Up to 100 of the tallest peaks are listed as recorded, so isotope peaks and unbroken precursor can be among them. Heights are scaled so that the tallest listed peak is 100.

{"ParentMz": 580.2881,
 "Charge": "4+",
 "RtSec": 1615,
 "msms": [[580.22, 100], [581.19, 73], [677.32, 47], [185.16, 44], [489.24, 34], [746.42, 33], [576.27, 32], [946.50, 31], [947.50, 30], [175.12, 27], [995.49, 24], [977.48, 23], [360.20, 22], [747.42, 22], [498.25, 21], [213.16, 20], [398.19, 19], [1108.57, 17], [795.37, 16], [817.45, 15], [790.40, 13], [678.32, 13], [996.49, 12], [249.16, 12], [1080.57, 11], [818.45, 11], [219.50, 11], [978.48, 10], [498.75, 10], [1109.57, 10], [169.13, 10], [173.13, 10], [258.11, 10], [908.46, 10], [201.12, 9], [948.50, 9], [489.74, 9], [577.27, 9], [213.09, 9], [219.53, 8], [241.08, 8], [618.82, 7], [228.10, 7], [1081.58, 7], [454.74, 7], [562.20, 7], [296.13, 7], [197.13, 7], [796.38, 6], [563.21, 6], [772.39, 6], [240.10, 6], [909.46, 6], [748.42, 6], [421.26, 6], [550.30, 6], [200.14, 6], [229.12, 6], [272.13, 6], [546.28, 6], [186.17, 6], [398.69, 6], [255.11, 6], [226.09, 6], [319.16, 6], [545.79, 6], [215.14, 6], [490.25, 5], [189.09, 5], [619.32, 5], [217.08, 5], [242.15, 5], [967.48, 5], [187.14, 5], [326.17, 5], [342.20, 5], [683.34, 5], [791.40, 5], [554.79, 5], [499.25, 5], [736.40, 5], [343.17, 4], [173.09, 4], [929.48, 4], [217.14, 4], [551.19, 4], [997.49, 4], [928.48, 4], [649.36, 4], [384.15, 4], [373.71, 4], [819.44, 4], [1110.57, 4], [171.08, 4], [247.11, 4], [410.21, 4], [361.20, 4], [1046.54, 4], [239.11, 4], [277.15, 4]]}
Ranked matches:
  TGHIRDDISIQEYLTSEANR	high
Calculated monoisotopic mass: 2317.1299 Da | Error: -2.8 ppm | Matched intensity: 50% | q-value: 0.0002 | From protein: Acetyl-CoA carboxylase (ACC1, Q00955) | Species: Saccharomyces cerevisiae
Ion assignments:
- 175.12: y1
- 360.20: y3
- 489.24: y4
- 576.27: y5
- 677.32: y6
- 790.40: y7
- 296.13: b3
- 795.37: b7
- 398.19: b7++
- 908.46: b8
- 454.74: b8++
- 995.49: b9
- 498.25: b9++
- 1108.57: b10
- 554.79: b10++
- 618.82: b11++
- 683.34: b12++
- 272.13: y2-NH3
- 343.17: y3-NH3
- 772.39: y7-H2O
- 977.48: b9-H2O
- 545.79: b10-H2O++
- 1080.57: a10
- 171.08: internal-TS-H2O
- 173.13: internal-IS-CO
- 187.14: internal-LT-CO
- 189.09: internal-TS
- 197.13: internal-LT-H2O
- 201.12: internal-IS
- 215.14: internal-LT
- 217.08: internal-SE
- 229.12: internal-DI
- 240.10: internal-QE-H2O
- 242.15: internal-IQ
- 249.16: internal-YL-CO
- 258.11: internal-QE
- 277.15: internal-YL
- 361.20: y3 iso1
- 398.69: b7++ iso1
- 490.25: y4 iso1
- 498.75: b9++ iso1
- 499.25: b9++ iso2
- 546.28: b10-H2O++ iso1
- 577.27: y5 iso1
- 619.32: b11++ iso1
- 678.32: y6 iso1
- 791.40: y7 iso1
- 796.38: b7 iso1
- 909.46: b8 iso1
- 978.48: b9-H2O iso1
- 996.49: b9 iso1
- 997.49: b9 iso2
- 1081.58: a10 iso1
- 1109.57: b10 iso1

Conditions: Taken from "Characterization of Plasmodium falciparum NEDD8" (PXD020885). Species: Saccharomyces cerevisiae. Sample conditions: strain: BY4741; material: anti-HA immunoprecipitate of cell lysate; genotype: rub1 deletion expressing HA-tagged P. falciparum NEDD8; treatment: anti-HA immunoprecipitation; medium: YPD; extract: in-gel tryptic digest. Digestion protease: trypsin. Fragmentation by HCD; spectra measured on Q Exactive HF.